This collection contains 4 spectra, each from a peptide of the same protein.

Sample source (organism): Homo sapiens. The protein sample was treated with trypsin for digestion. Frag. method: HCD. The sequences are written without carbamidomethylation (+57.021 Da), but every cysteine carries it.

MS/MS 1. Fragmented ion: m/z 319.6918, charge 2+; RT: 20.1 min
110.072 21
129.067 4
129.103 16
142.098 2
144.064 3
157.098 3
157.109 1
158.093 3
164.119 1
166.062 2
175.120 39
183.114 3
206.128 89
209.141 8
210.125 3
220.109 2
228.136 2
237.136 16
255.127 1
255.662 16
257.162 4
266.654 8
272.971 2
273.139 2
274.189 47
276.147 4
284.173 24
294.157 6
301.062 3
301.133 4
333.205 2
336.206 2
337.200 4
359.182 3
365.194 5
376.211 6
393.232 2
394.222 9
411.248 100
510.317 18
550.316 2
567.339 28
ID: AGVHVR
Reliability: 99%
Fragment matches:
110.07 → imm H
129.07 → b(2)
129.10 → int GV-CO
157.10 → int GV
157.11 → y(1)-H2O
158.09 → y(1)-NH3
175.12 → y(1)
209.14 → int VH-CO
210.13 → b(3)-H2O
228.14 → b(3)
237.14 → int VH
255.66 → y(4)++
257.16 → y(2)-NH3
274.19 → y(2)
284.17 → y(5)++
294.16 → int GVH
336.21 → int VHV
337.20 → a(4)
365.19 → b(4)
394.22 → y(3)-NH3
411.25 → y(3)
510.32 → y(4)
550.32 → y(5)-NH3
567.34 → y(5)

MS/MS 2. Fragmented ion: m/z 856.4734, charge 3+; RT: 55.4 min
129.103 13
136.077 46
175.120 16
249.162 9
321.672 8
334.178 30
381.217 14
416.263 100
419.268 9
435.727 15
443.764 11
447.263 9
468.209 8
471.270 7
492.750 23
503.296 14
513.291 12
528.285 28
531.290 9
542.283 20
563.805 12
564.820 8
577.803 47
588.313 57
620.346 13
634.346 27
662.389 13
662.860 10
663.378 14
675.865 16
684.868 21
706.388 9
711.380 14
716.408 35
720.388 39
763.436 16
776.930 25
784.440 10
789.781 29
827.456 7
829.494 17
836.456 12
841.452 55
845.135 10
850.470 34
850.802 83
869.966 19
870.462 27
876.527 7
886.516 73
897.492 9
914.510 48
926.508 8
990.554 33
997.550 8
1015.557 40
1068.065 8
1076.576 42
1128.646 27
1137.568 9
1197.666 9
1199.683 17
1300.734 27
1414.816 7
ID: AERREVENVAITALEGLKGDLAGR
Reliability: 99%
Fragment matches:
175.12 → y(1)
321.67 → b(5)++
416.26 → y(4)
435.73 → b(7)++
443.76 → y(9)++
492.75 → b(8)++
513.29 → b(4)
531.29 → y(5)
542.28 → b(9)++
564.82 → y(11)++
577.80 → b(10)++
588.31 → y(6)
634.35 → b(11)++
675.87 → b(12)-H2O++
684.87 → b(12)++
711.38 → b(13)-H2O++
716.41 → y(7)
720.39 → b(13)++
776.93 → b(14)++
789.78 → y(22)+++
829.49 → y(8)
841.45 → b(15)++
850.47 → prec-H2O+++
850.80 → prec-NH3+++
869.97 → b(16)++
870.46 → b(16)++ 13C
886.52 → y(9)
926.51 → b(17)++
990.55 → b(18)++
997.55 → y(10)-H2O
1015.56 → y(10)
1068.07 → b(20)-NH3++
1076.58 → b(20)++
1128.65 → y(11)
1137.57 → b(10)-NH3
1199.68 → y(12)
1300.73 → y(13)

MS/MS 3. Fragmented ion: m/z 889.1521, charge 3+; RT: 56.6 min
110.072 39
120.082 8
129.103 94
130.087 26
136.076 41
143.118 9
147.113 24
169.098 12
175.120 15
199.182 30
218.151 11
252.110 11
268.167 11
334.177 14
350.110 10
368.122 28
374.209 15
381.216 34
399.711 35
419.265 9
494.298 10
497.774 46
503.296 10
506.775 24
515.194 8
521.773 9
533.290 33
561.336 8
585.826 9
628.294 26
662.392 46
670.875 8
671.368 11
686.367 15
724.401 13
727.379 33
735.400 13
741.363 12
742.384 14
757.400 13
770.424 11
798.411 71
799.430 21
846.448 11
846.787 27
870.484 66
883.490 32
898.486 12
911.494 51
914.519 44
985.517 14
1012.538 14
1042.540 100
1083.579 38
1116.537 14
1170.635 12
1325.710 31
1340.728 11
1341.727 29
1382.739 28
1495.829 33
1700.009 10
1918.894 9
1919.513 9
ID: REVENVAITALEGLKGDLAGRYYK
Reliability: 99%
Fragment matches:
129.10 → y(1)-H2O
130.09 → y(1)-NH3
136.08 → imm Y
147.11 → y(1)
399.71 → b(7)++
497.77 → b(9)-H2O++
506.78 → b(9)++
521.77 → y(9)++
533.29 → b(10)-H2O++
585.83 → y(10)++
670.88 → y(12)++
686.37 → y(5)
727.38 → b(6)
735.40 → y(13)++
757.40 → y(6)
770.42 → a(7)
798.41 → b(7)
870.48 → y(7)
883.49 → prec-NH3+++
898.49 → b(17)++
911.49 → b(8)
985.52 → y(8)
1012.54 → b(9)
1042.54 → y(9)
1083.58 → b(10)
1170.64 → y(10)
1325.71 → b(12)
1340.73 → y(12)
1382.74 → b(13)
1495.83 → b(14)

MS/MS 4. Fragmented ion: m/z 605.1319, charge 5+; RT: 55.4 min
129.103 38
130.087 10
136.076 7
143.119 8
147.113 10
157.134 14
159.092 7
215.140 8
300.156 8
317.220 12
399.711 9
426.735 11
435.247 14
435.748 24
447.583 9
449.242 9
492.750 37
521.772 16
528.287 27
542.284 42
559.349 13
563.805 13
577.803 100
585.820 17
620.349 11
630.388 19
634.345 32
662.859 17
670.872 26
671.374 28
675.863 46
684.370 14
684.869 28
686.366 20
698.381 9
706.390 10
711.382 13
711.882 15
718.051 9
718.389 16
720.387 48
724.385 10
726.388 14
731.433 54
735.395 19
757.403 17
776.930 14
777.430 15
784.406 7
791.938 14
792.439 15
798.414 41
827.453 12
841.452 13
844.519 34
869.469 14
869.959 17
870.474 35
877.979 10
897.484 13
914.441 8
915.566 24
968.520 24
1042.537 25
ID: AERREVENVAITALEGLKGDLAGRYYK
Reliability: 99%
Fragment matches:
129.10 → y(1)-H2O
130.09 → y(1)-NH3
136.08 → imm Y
147.11 → y(1)
215.14 → int IT
300.16 → int LEG
435.75 → y(7)++
447.58 → y(12)+++
492.75 → b(8)++
521.77 → y(9)++
542.28 → b(9)++
577.80 → b(10)++
585.82 → y(10)++
634.35 → b(11)++
670.87 → y(12)++
671.37 → y(12)++ 13C
675.86 → b(12)-H2O++
684.87 → b(12)++
686.37 → y(5)
711.38 → b(13)-H2O++
711.88 → b(13)-H2O++ 13C
718.05 → b(20)+++
718.39 → b(20)+++ 13C
720.39 → b(13)++
726.39 → y(13)-H2O++
735.40 → y(13)++
757.40 → y(6)
776.93 → b(14)++
777.43 → b(14)++ 13C
791.94 → y(14)++
792.44 → y(14)++ 13C
827.45 → y(15)++
841.45 → b(15)++
869.47 → y(16)-NH3++
869.96 → b(16)++
877.98 → y(16)++
1042.54 → y(9)

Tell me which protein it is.
Creatine kinase S-type, mitochondrial (CKMT2, P17540).

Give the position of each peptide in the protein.
AERREVENVAITALEGLKGDLAGR (183-206), AERREVENVAITALEGLKGDLAGRYYK (183-209), REVENVAITALEGLKGDLAGRYYK (186-209), AGVHVR (327-332).

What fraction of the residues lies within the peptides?
Coverage: 33 of 419 residues, 8%.